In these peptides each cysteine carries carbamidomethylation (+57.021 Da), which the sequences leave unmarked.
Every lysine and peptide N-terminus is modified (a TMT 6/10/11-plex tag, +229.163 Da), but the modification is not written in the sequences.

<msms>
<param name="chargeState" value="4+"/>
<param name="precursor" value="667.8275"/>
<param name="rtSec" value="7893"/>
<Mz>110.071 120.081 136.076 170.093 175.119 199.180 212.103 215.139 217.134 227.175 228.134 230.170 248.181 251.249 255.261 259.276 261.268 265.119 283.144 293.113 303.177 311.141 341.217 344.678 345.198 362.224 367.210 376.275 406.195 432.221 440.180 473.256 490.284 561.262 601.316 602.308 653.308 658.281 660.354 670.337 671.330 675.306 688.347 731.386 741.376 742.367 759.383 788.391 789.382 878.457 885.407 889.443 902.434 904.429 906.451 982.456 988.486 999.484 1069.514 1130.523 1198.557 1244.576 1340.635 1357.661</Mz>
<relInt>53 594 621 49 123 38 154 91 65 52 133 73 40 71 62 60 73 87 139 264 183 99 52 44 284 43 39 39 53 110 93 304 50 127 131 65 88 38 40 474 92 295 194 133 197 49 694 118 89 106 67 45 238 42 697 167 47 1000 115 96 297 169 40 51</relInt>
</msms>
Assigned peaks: {"y8": 999.484, "b6": 906.451, "b5": 759.383, "immonium Y": 136.076, "immonium F": 120.081, "b4-H2O": 670.337, "b2": 473.256, "b8": 1198.557, "y5": 675.306, "b1": 345.198, "internal YE": 293.113, "y7": 902.434, "b5-H2O": 741.376, "b4": 688.347, "y2": 303.177, "y10": 1244.576, "y8-NH3": 982.456, "internal PN": 212.103, "internal FY-CO": 283.144, "a5": 731.386, "internal LN": 228.134, "b3": 601.316, "y4": 561.262, "y1": 175.119, "y6": 788.391, "b7": 1069.514, "y3": 432.221, "a6": 878.457, "internal FY": 311.141, "y9": 1130.523, "internal FYE": 440.180, "internal YE-CO": 265.119, "intact tag": 230.170, "y7-NH3": 885.407, "internal YEI": 406.195, "internal IL": 227.175, "internal ILN": 341.217, "y11": 1357.661, "a4": 660.354, "y11-NH3": 1340.635, "y5-NH3": 658.281, "internal IL-CO": 199.180}
Peptide: DQQSAFYEILNMPNLNEEQR, 0.99
Chemical formula: C112[13C]4H179N30[15N]O39S
Calculated mass: 2667.2802 Da
Error: +0.3 ppm
Intensity explained: 87%
Backbone bonds with an ion: 19 of 19
Protein: Immunoglobulin G-binding protein A (spa, P38507)
Organism: Staphylococcus aureus
Stretches of unproven order: none

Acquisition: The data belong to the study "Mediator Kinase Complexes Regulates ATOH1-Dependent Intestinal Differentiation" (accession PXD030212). The sample under study is from Mus musculus. Conditions of this sample: material: small intestinal organoids. For digestion, trypsin was used. Instrument = Orbitrap Exploris 480.